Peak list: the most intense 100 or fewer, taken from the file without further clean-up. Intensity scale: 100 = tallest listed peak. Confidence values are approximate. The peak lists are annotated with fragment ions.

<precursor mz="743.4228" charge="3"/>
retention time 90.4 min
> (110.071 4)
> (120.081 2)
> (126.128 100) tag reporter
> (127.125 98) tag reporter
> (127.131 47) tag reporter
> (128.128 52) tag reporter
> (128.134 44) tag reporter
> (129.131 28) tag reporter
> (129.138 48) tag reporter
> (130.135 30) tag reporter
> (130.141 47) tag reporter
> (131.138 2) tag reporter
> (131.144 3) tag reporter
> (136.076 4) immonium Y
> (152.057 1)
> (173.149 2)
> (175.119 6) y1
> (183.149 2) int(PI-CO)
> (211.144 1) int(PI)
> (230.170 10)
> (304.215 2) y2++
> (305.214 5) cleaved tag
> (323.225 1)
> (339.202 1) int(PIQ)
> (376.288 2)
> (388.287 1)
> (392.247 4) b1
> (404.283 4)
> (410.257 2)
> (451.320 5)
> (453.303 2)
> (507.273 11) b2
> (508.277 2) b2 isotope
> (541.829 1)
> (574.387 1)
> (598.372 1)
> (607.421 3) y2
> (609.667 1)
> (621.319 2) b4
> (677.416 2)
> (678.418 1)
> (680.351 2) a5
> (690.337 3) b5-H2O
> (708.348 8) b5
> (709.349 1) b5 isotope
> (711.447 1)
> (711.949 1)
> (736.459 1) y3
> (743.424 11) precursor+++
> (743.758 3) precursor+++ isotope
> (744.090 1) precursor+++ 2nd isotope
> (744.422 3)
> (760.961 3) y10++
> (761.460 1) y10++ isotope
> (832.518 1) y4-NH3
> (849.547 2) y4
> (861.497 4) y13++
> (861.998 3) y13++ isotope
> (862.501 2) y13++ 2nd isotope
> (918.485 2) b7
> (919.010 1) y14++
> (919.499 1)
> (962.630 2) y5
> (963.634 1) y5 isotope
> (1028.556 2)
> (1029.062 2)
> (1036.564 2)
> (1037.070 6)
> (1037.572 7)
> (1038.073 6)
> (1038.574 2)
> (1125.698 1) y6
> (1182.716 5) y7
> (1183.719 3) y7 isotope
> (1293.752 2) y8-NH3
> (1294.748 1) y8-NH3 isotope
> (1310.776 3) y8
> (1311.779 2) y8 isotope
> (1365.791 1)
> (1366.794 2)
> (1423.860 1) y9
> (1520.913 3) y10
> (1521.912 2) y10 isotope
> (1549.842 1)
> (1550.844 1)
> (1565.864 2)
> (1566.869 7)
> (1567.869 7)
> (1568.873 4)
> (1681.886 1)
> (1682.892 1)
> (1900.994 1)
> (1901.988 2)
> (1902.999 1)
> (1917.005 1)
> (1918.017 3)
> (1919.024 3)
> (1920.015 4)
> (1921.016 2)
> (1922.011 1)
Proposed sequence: (tmtpro)-SN(deam)GGSPIQGYIIEK(tmtpro)R
Match confidence: 99%
Next best: none in contention
Modified residues: a TMTpro tag on the N-terminus, deamidation on N2 and a TMTpro tag on K14 | Elemental formula: C86[13C]14H164N22[15N]4O30 | Calculated mass: 2227.2458 Da | Mass error: +0.4 ppm | Intensity explained: 84% | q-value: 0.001 | From protein: Titin (TTN, Q8WZ42) | Species: Homo sapiens | Order taken from the database: none

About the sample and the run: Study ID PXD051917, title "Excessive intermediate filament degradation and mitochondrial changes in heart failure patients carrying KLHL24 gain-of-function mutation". Organism: Homo sapiens. Digested with trypsin. Data were collected with HCD fragmentation on Orbitrap Exploris 480.